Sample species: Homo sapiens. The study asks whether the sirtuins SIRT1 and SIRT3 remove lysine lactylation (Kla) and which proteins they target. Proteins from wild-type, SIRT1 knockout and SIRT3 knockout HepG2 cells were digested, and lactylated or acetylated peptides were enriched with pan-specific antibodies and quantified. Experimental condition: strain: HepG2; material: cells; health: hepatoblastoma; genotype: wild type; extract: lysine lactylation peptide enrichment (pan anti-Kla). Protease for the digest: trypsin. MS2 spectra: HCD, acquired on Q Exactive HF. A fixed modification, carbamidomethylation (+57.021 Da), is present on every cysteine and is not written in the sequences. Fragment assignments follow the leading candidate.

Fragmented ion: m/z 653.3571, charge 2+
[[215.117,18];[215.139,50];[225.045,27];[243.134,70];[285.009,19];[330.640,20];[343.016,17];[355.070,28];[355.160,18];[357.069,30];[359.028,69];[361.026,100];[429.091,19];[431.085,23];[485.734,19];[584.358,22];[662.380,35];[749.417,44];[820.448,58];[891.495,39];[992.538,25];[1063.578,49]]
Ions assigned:
- 662.38: y5
- 749.42: y6 +S
- 820.45: y7 +A
- 891.50: y8 +A
- 992.54: y9 +T
- 1063.58: y10 +A
- 243.13: b2 +LE
- 215.14: a2
Top candidate: LEATAASSVK(+72.02)TR (prob. 85%)
Mods: lactylation on K10 | Molecular formula: C54H96N16O21 | Monoisotopic mass: 1304.6936 Da | Share of listed intensity explained: 46% | Backbone bonds with an ion: 6 of 11 | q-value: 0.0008 | Protein match: Anillin (ANLN, Q9NQW6) | Residues: 134-145 | Precursor neutral mass: 1304.700 Da | Residues the ladder does not order: L1-E2, S8-R12